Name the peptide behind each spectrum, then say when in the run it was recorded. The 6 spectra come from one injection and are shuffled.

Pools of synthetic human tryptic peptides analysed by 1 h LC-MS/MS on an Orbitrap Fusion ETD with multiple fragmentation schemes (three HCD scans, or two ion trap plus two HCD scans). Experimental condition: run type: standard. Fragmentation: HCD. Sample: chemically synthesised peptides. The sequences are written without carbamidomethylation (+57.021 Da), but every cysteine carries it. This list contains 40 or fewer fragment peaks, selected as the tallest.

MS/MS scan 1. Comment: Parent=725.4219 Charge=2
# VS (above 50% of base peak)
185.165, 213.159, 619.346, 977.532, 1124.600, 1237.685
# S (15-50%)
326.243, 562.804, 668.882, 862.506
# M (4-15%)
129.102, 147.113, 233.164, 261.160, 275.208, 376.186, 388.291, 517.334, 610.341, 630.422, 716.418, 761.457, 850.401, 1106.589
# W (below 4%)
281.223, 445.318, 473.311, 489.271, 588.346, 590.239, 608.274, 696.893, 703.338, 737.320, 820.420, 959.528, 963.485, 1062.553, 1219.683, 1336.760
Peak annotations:
| m/z | ion |
|---|---|
| 129.102 | y1-18 |
| 147.113 | y1 |
| 185.165 | a2 |
| 213.159 | b2 |
| 233.164 | internal IF-28 |
| 261.160 | internal IF |
| 275.208 | y2 |
| 326.243 | b3 |
| 376.186 | internal IFD |
| 388.291 | y3 |
| 445.318 | a4 |
| 473.311 | b4 |
| 489.271 | y8(2+) |
| 517.334 | y4 |
| 562.804 | y9(2+) |
| 610.341 | y10-18(2+) |
| 619.346 | y10(2+) |
| 630.422 | y5 |
| 668.882 | y11(2+) |
| 716.418 | p-18(2+) |
| 761.457 | y6 |
| 820.420 | b7 |
| 862.506 | y7 |
| 959.528 | y8-18 |
| 977.532 | y8 |
| 1062.553 | b9 |
| 1106.589 | y9-18 |
| 1124.600 | y9 |
| 1219.683 | y10-18 |
| 1237.685 | y10 |
| 1336.760 | y11 |
First choice: LVIFDTMLEIKK, 99%
RT (min): 48.9

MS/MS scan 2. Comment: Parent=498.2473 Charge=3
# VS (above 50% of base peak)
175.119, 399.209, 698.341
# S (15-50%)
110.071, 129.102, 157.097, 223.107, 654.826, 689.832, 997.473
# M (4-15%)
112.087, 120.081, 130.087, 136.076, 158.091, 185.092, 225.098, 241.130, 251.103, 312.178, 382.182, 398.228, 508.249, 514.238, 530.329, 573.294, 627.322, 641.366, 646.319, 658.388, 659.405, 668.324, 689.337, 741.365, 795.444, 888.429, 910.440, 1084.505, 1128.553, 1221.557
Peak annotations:
| m/z | ion |
|---|---|
| 110.071 | imm. H |
| 112.087 | imm. R-17 |
| 120.081 | imm. F |
| 136.076 | imm. Y |
| 157.097 | a2 |
| 158.091 | y1-17 |
| 175.119 | y1 |
| 185.092 | b2 |
| 223.107 | internal SY-28 |
| 225.098 | internal SH |
| 251.103 | internal SY |
| 312.178 | y2 |
| 382.182 | y3-17 |
| 399.209 | y3 |
| 508.249 | internal SYTR |
| 514.238 | y4 |
| 573.294 | y9(2+) |
| 627.322 | y5 |
| 646.319 | y10-17(2+) |
| 654.826 | y10(2+) |
| 689.337 | y11-18(2+) |
| 689.832 | y11-17(2+) |
| 698.341 | y11(2+) |
| 741.365 | y6 |
| 888.429 | y7 |
| 1128.553 | y9-17 |
First choice: PSYTRFNLDSHR, 99%
RT (min): 23.8

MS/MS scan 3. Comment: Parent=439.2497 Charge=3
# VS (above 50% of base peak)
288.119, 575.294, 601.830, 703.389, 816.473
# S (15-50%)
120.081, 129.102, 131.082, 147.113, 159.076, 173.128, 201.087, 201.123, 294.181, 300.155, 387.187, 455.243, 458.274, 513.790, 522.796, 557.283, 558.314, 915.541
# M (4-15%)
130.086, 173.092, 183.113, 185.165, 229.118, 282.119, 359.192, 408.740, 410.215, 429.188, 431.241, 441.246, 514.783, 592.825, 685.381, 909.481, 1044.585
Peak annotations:
| m/z | ion |
|---|---|
| 120.081 | imm. F |
| 129.102 | y1-18 |
| 130.086 | y1-17 |
| 131.082 | internal SA-28 |
| 147.113 | y1 |
| 159.076 | internal SA |
| 173.092 | internal AE-28 |
| 173.128 | a2 |
| 183.113 | b2-18 |
| 201.087 | internal AE |
| 201.123 | b2 |
| 229.118 | internal EV |
| 282.119 | internal GSH |
| 288.119 | internal SAE |
| 294.181 | y2 |
| 300.155 | internal AEV |
| 387.187 | internal SAEV |
| 408.740 | y7(2+) |
| 410.215 | internal KGSH |
| 429.188 | internal GSHF |
| 431.241 | y3 |
| 458.274 | y8(2+) |
| 513.790 | y9-18(2+) |
| 522.796 | y9(2+) |
| 557.283 | y5-18 |
| 558.314 | y10(2+) |
| 575.294 | y5 |
| 592.825 | y11-18(2+) |
| 601.830 | y11(2+) |
| 685.381 | y6-18 |
| 703.389 | y6 |
| 816.473 | y7 |
| 915.541 | y8 |
| 1044.585 | y9 |
First choice: LSAEVIKGSHFK, 99%
RT (min): 23.5

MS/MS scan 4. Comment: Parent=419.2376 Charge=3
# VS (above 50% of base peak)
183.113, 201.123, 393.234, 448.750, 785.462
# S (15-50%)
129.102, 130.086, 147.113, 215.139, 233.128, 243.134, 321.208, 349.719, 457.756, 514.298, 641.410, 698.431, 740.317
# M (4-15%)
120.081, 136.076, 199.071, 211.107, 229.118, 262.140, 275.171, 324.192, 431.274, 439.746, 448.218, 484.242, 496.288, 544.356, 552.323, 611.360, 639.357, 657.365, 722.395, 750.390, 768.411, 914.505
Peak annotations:
| m/z | ion |
|---|---|
| 129.102 | y1-18 |
| 130.086 | y1-17 |
| 147.113 | y1 |
| 201.123 | a2 |
| 211.107 | b2-18 |
| 215.139 | internal LE-28 |
| 229.118 | b2 |
| 243.134 | internal LE |
| 275.171 | y3 |
| 321.208 | y6(2+) |
| 324.192 | b3-18 |
| 349.719 | y7(2+) |
| 393.234 | y8(2+) |
| 431.274 | y4 |
| 448.750 | y9-18(2+) |
| 457.756 | y9(2+) |
| 514.298 | y10(2+) |
| 544.356 | y5 |
| 641.410 | y6 |
| 698.431 | y7 |
| 785.462 | y8 |
| 914.505 | y9 |
First choice: EVLESGPLRGAK, 99%
RT (min): 23.8

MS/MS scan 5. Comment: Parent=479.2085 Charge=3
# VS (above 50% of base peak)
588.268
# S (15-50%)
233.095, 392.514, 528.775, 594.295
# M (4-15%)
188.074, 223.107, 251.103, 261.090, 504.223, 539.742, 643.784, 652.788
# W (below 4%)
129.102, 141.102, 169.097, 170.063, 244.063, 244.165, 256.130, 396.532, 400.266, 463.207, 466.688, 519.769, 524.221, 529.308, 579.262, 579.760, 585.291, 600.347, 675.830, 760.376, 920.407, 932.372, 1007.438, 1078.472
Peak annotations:
| m/z | ion |
|---|---|
| 129.102 | y1-18 |
| 141.102 | internal PA-28 |
| 169.097 | internal PA |
| 233.095 | a2 |
| 244.165 | y2 |
| 256.130 | internal PAS |
| 261.090 | b2 |
| 392.514 | y10(3+) |
| 400.266 | y3 |
| 504.223 | y8(2+) |
| 529.308 | y4 |
| 539.742 | y9(2+) |
| 579.262 | y10-18(2+) |
| 579.760 | y10-17(2+) |
| 588.268 | y10(2+) |
| 600.347 | y5 |
| 643.784 | y11-18(2+) |
| 652.788 | y11(2+) |
| 760.376 | y6 |
| 920.407 | y7 |
| 1007.438 | y8 |
| 1078.472 | y9 |
First choice: MEPASCCAERPK, 99%
RT (min): 13.4

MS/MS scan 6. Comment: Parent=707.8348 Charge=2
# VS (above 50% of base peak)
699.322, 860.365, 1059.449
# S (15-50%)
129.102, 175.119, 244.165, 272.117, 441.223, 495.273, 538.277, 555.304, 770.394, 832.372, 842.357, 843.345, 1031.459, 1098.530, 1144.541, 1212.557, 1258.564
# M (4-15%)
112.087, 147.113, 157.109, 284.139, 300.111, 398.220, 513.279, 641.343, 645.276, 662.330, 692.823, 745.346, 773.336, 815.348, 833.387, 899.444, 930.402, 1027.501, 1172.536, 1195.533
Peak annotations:
| m/z | ion |
|---|---|
| 112.087 | imm. R-17 |
| 157.109 | y1-18 |
| 175.119 | y1 |
| 284.139 | internal PW |
| 300.111 | b2-17 |
| 441.223 | y3-17 |
| 538.277 | y4-17 |
| 555.304 | y4 |
| 645.276 | b5 |
| 699.322 | p-17(2+) |
| 745.346 | a7 |
| 770.394 | y7 |
| 773.336 | b7 |
| 832.372 | a8 |
| 842.357 | b8-18 |
| 843.345 | b8-17 |
| 860.365 | b8 |
| 899.444 | y8 |
| 1027.501 | y9 |
| 1098.530 | y10 |
| 1258.564 | y11 |
First choice: RCAQEGASPPWR, 99%
RT (min): 21.1